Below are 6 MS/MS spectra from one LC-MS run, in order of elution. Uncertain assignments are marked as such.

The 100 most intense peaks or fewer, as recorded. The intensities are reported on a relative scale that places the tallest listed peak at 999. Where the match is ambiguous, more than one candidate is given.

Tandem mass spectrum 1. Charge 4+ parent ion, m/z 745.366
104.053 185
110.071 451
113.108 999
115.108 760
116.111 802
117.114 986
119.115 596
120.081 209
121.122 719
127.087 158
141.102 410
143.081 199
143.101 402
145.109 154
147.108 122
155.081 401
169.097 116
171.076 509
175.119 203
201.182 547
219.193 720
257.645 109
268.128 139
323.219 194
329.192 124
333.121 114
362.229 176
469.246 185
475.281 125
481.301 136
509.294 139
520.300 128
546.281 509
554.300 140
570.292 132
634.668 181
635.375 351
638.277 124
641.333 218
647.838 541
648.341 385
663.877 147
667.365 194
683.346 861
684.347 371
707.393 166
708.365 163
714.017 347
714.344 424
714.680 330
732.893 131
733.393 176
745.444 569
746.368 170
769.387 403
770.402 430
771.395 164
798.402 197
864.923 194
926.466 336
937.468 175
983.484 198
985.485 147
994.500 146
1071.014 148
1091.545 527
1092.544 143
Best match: [iTRAQ8plex]-GFTGMQGPP[Oxidation]GPP[Oxidation]GPSGEPGPAGASGPAGPR (prob. 55%)
Ions assigned: 175.119 -> y1, 329.192 -> y3, 554.300 -> y6, 641.333 -> y7, 769.387 -> y9, 937.468 -> y11, 469.246 -> y11^2, 994.500 -> y12, 1091.545 -> y13, 546.281 -> y13^2, 864.923 -> y20^2, 362.229 -> b1, 509.294 -> b2, 667.365 -> b4, 798.402 -> b5, 926.466 -> b6, 983.484 -> b7, 481.301 -> a2, 268.128 -> internal GPP[Oxidation], 104.053 -> imm(M), 113.108 -> reporter, 115.108 -> reporter, 116.111 -> reporter, 117.114 -> reporter, 119.115 -> reporter, 121.122 -> reporter, 1092.544 -> y13 isotope

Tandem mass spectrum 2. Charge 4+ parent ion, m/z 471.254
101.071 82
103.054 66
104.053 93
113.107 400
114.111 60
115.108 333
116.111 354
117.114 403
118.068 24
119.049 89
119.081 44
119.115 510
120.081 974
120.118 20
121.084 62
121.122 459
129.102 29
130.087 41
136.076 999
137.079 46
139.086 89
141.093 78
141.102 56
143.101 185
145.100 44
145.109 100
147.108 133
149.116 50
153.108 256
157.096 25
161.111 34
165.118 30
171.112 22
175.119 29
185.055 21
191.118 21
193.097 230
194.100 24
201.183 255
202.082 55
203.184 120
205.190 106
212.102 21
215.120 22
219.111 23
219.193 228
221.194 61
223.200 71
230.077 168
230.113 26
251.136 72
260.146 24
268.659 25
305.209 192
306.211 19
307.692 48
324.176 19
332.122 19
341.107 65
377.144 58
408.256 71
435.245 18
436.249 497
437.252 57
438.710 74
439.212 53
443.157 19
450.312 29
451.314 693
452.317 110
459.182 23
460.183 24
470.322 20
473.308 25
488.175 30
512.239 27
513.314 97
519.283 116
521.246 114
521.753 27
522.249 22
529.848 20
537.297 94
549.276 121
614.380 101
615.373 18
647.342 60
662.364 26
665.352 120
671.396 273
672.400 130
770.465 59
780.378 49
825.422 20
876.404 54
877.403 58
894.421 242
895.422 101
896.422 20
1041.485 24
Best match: [iTRAQ8plex]-MTQN[Deamidated]NFAVGYK[iTRAQ8plex] (prob. 90%); else [iTRAQ8plex]-MTQNN[Deamidated]FAVGYK[iTRAQ8plex] (prob. 5%)
Localization is not certain.
Modified residues: an iTRAQ 8-plex tag on the N-terminus, deamidation on N4 and an iTRAQ 8-plex tag on K11
Bonds covered: 10 of 10
Residues the ladder does not order: none
Ions assigned (top candidate): 451.314 -> y1, 614.380 -> y2, 307.692 -> y2^2, 671.396 -> y3, 770.465 -> y4, 436.249 -> b1, 537.297 -> b2, 665.352 -> b3, 780.378 -> b4, 894.421 -> b5, 1041.485 -> b6, 519.283 -> b2-H2O, 647.342 -> b3-H2O, 876.404 -> b5-H2O, 408.256 -> a1, 129.102 -> internal VG-CO, 157.096 -> internal VG, 171.112 -> internal AV, 191.118 -> internal FA-CO, 202.082 -> internal N[Deamidated]N-CO, 212.102 -> internal TQ-H2O, 219.111 -> internal FA, 230.077 -> internal N[Deamidated]N, 230.113 -> internal TQ, 377.144 -> internal N[Deamidated]NF, 459.182 -> internal TQN[Deamidated]N, 101.071 -> imm(Q), 104.053 -> imm(M), 136.076 -> imm(Y), 305.209 -> cleaved tag, 113.107 -> reporter, 114.111 -> reporter, 115.108 -> reporter, 116.111 -> reporter, 117.114 -> reporter, 119.115 -> reporter, 120.118 -> reporter, 121.122 -> reporter, 137.079 -> imm(Y) isotope, 306.211 -> cleaved tag isotope, 437.252 -> b1 isotope, 452.317 -> y1 isotope, 672.400 -> y3 isotope, 877.403 -> b5-H2O isotope, 895.422 -> b5 isotope, 896.422 -> b5 2nd isotope

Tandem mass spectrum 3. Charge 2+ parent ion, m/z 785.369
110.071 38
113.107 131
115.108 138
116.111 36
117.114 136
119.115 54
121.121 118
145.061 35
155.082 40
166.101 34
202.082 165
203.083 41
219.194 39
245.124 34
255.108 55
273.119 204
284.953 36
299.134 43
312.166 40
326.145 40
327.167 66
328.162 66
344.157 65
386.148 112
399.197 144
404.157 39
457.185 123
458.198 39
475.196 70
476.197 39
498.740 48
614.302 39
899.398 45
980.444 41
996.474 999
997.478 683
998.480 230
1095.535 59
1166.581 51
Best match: SGGAMAVPGPMGPMGPR (prob. 90%)
Modified residues: none
Bonds covered: 7 of 16
Residues the ladder does not order: S1-G2, P8-M11, G12-R17
Ions assigned: 614.302 -> y6, 996.474 -> y10, 498.740 -> y10^2, 1095.535 -> y11, 1166.581 -> y12, 145.061 -> b2, 202.082 -> b3, 273.119 -> b4, 404.157 -> b5, 475.196 -> b6, 312.166 -> y3-NH3, 255.108 -> b4-H2O, 386.148 -> b5-H2O, 457.185 -> b6-H2O, 245.124 -> a4, 155.082 -> internal PG, 203.083 -> internal AM, 113.107 -> reporter, 115.108 -> reporter, 116.111 -> reporter, 117.114 -> reporter, 119.115 -> reporter, 121.121 -> reporter, 476.197 -> b6 isotope, 997.478 -> y10 isotope, 998.480 -> y10 2nd isotope

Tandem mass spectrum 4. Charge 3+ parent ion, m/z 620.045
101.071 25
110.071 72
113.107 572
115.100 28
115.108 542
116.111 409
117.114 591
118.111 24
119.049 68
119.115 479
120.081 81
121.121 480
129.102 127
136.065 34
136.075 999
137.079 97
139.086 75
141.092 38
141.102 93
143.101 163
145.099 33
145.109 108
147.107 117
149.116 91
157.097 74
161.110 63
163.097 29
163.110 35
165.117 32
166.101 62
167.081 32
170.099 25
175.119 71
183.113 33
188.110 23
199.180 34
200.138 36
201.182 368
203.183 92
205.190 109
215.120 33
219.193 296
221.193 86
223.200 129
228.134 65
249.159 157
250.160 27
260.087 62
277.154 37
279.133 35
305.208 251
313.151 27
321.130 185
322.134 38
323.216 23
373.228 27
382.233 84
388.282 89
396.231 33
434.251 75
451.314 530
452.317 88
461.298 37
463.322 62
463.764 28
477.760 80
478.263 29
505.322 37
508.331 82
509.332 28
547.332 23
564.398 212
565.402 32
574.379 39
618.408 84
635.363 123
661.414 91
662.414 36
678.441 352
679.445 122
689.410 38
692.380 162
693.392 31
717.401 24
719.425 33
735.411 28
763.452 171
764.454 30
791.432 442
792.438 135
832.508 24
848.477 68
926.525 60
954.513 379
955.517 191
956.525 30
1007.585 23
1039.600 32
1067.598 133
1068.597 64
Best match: K[iTRAQ8plex]SDGVYIINLK[iTRAQ8plex] (prob. 95%)
Modified residues: an iTRAQ 8-plex tag on K1 and an iTRAQ 8-plex tag on K11
Bonds covered: 8 of 10
Residues the ladder does not order: K1-D3
Ions assigned: 451.314 -> y1, 564.398 -> y2, 678.441 -> y3, 635.363 -> b3, 692.380 -> b4, 396.231 -> b5^2, 954.513 -> b6, 477.760 -> b6^2, 1067.598 -> b7, 661.414 -> y3-NH3, 926.525 -> a6, 1039.600 -> a7, 260.087 -> internal SDG, 136.075 -> imm(Y), 305.208 -> cleaved tag, 113.107 -> reporter, 115.108 -> reporter, 116.111 -> reporter, 117.114 -> reporter, 118.111 -> reporter, 119.115 -> reporter, 121.121 -> reporter, 137.079 -> imm(Y) isotope, 452.317 -> y1 isotope, 478.263 -> b6^2 isotope, 565.402 -> y2 isotope, 662.414 -> y3-NH3 isotope, 679.445 -> y3 isotope, 955.517 -> b6 isotope, 956.525 -> b6 2nd isotope, 1068.597 -> b7 isotope

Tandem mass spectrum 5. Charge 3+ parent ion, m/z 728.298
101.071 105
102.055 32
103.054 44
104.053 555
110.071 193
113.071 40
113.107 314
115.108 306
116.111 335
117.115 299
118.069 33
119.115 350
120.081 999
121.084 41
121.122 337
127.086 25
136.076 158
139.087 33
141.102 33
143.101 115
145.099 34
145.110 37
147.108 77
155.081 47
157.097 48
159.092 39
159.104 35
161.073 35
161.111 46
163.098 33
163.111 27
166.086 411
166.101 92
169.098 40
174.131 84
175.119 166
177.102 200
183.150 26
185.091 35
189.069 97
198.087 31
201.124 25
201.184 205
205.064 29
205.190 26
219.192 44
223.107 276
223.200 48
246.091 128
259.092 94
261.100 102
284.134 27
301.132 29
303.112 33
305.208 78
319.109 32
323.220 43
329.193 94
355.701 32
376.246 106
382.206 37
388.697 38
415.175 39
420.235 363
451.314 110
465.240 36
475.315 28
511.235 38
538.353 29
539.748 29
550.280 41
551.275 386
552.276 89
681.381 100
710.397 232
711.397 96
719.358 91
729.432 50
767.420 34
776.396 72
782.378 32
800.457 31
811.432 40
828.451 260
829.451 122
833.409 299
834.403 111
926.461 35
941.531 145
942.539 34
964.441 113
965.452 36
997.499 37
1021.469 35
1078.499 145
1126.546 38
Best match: [iTRAQ8plex]-DMPAGGMGGM[Oxidation]GGMGGMGGMGF (prob. 25%); else [iTRAQ8plex]-DMPAGGMGGMGGMGGM[Oxidation]GGMGF (prob. 25%); else [iTRAQ8plex]-DMPAGGMGGMGGM[Oxidation]GGMGGMGF (prob. 25%); else [iTRAQ8plex]-DMPAGGMGGMGGMGGMGGM[Oxidation]GF (prob. 20%)
Localization is not certain.
Ions assigned (top candidate): 166.086 -> y1, 223.107 -> y2, 420.235 -> b1, 551.275 -> b2, 719.358 -> b4, 776.396 -> b5, 833.409 -> b6, 964.441 -> b7, 1021.469 -> b8, 1078.499 -> b9, 246.091 -> internal GGM, 303.112 -> internal GGMG, 104.053 -> imm(M), 113.107 -> reporter, 115.108 -> reporter, 116.111 -> reporter, 117.115 -> reporter, 119.115 -> reporter, 121.122 -> reporter, 552.276 -> b2 isotope, 965.452 -> b7 isotope

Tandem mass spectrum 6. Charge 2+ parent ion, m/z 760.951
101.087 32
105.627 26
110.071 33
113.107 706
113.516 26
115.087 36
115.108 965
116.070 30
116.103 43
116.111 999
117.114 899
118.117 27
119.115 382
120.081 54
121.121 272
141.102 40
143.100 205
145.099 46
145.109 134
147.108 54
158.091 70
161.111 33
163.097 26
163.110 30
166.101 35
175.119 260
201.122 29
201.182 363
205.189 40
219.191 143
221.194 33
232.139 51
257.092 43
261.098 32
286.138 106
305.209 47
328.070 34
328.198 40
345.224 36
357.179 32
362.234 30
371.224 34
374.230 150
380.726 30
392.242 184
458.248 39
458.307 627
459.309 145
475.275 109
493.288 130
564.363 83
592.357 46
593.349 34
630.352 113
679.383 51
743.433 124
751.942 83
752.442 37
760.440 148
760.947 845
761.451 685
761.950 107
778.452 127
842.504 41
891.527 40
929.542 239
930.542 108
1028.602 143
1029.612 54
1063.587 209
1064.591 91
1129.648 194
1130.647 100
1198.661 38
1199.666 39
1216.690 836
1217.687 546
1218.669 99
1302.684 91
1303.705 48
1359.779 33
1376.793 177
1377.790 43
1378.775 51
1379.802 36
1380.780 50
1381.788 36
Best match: no reliable match

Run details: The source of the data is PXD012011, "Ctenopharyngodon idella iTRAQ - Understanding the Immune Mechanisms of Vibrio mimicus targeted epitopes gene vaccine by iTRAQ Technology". The origin of the sample is Ctenopharyngodon idella. Grass carp were immunised with a targeted-epitope gene vaccine against Vibrio mimicus and the host proteome was compared with a control using iTRAQ labelling. The samples were the same as those used for RNA sequencing. Cleavage enzyme: trypsin. Acquisition instrument: Q Exactive.